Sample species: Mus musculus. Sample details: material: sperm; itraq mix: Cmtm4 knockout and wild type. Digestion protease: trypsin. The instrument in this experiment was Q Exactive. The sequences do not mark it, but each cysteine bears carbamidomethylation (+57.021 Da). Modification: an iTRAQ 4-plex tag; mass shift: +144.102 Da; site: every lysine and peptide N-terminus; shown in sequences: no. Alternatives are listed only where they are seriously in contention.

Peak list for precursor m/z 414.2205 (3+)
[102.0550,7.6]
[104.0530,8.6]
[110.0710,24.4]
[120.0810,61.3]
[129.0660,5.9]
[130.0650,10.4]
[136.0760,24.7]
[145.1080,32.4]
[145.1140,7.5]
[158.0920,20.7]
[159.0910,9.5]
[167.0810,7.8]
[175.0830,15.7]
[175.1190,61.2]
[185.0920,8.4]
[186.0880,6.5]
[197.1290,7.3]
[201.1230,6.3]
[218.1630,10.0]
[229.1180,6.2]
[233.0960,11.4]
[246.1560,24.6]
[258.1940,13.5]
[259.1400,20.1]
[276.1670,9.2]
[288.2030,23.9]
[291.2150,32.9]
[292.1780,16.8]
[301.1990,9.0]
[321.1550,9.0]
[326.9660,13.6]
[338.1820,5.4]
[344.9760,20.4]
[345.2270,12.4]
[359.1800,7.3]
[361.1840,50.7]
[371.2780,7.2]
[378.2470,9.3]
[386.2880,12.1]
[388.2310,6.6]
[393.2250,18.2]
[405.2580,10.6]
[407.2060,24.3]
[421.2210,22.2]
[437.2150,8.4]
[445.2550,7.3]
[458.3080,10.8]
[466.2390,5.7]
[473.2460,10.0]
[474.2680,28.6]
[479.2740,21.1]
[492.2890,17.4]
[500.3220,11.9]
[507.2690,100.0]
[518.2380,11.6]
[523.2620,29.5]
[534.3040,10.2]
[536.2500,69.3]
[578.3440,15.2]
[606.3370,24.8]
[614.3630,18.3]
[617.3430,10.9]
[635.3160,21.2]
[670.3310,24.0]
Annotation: 175.1190 -> y1 +R, 276.1670 -> y2 +T, 407.2060 -> y3 +M, 536.2500 -> y4 +E, 635.3160 -> y5 +V, 246.1560 -> b1 +T, 393.2250 -> b2 +F, 507.2690 -> b3 +N, 606.3370 -> b4 +V, 158.0920 -> y1-NH3, 259.1400 -> y2-NH3, 518.2380 -> y4-H2O, 359.1800 -> y6-NH3++, 218.1630 -> a1, 479.2740 -> a3, 578.3440 -> a4, 201.1230 -> VE-CO internal, 229.1180 -> VE internal, 233.0960 -> MT internal, 361.1840 -> FNV internal, 102.0550 -> E immonium, 104.0530 -> M immonium, 120.0810 -> F immonium, 145.1080 -> intact tag
Peptide call: TFNVVEMTR
How sure: secure, 99%
PTMs: only the fixed ones
Calculated monoisotopic mass: 1239.6403 Da
Backbone bonds with an ion: 8 of 8
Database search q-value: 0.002
Neutral mass: 1239.640 Da
Order not shown by the fragments: none